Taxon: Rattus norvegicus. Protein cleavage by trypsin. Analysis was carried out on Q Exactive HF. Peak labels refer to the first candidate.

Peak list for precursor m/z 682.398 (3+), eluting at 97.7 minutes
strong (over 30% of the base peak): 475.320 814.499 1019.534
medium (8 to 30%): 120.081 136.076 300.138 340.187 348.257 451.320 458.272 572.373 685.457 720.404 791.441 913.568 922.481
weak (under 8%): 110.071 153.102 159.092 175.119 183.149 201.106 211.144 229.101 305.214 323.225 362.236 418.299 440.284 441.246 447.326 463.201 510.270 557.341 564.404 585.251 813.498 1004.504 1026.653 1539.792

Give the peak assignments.
  136.076 immonium Y
  175.119 y1
  183.149 int(IP-CO)
  201.106 int(PM-CO)
  211.144 int(IP)
  229.101 int(PM)
  300.138 int(PMA)
  305.214 whole tag
  340.187 int(PIE)
  362.236 b1
  441.246 y4-NH3
  447.326 a2
  458.272 y4
  463.201 int(PMAY)
  475.320 b2
  510.270 y9^2+
  557.341 y5
  572.373 b3
  685.457 b4
  720.404 y6
  791.441 y7
  814.499 b5
  913.568 b6
  922.481 y8
  1019.534 y9
  1026.653 b7

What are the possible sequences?
1. (tmtpro)-GIPIEVIPMAYVPVSR [0.99]

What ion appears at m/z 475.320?
m/z 475.320, ion b2, the first 2 residues (GI), charge 1+.

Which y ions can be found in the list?
y1, y4, y5, y6, y7, y8 and y9.